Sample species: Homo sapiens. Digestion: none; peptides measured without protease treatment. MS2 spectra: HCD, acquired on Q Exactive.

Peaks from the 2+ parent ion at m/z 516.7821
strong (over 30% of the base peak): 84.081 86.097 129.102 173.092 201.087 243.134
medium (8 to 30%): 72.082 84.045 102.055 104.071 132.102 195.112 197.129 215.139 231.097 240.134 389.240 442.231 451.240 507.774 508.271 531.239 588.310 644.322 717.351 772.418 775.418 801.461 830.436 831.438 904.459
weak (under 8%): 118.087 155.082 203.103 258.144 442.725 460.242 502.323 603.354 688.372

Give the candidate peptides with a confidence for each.
1. KETGDIKEL	99%

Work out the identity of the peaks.
84.05 is imm E-H2O; 84.08 is imm K-NH3; 86.10 is imm L/I; 102.06 is imm E; 132.10 is y1; 240.13 is b2-H2O; 243.13 is y2-H2O; 258.14 is b2; 389.24 is y3; 442.23 is b8-H2O²⁺; 442.73 is b8-NH3²⁺; 502.32 is y4; 507.77 is parent-H2O²⁺; 508.27 is parent-NH3²⁺; 531.24 is b5; 644.32 is b6; 772.42 is b7; 775.42 is y7; 904.46 is y8

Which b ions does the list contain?
b2, b5, b6 and b7.

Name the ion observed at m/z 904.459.
What appears at m/z 904.459 is y8, namely the last 8 residues (ETGDIKEL), charge 1+.

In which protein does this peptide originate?
Squalene monooxygenase (SQLE, Q14534), residues 268 to 276.

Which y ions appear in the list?
y1, y3, y4, y7 and y8.